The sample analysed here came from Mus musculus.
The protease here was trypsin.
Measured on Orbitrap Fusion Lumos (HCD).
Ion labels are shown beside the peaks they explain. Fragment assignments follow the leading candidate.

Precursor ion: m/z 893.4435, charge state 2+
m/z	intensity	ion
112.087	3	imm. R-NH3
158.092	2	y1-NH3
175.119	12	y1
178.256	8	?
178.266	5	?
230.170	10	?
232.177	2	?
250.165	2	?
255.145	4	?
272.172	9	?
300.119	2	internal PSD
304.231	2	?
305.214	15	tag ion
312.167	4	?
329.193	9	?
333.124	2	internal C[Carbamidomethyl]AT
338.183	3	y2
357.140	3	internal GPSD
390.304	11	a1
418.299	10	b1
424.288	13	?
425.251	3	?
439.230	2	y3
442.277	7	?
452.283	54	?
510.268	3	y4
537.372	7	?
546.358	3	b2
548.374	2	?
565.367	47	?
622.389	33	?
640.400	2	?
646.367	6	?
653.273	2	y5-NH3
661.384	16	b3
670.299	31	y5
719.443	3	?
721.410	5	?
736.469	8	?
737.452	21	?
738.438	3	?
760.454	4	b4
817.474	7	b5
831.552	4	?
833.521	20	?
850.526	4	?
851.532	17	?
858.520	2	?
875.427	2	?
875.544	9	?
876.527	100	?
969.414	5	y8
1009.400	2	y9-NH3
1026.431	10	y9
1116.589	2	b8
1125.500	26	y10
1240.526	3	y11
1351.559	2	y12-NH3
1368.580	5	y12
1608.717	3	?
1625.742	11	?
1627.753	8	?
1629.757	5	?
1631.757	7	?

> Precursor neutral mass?
1784.872 Da, where the mass equals 2 times (m/z − 1.00728).

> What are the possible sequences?
1. [TMTpro]-IQDVGPSDC[Carbamidomethyl]ATYR [99%]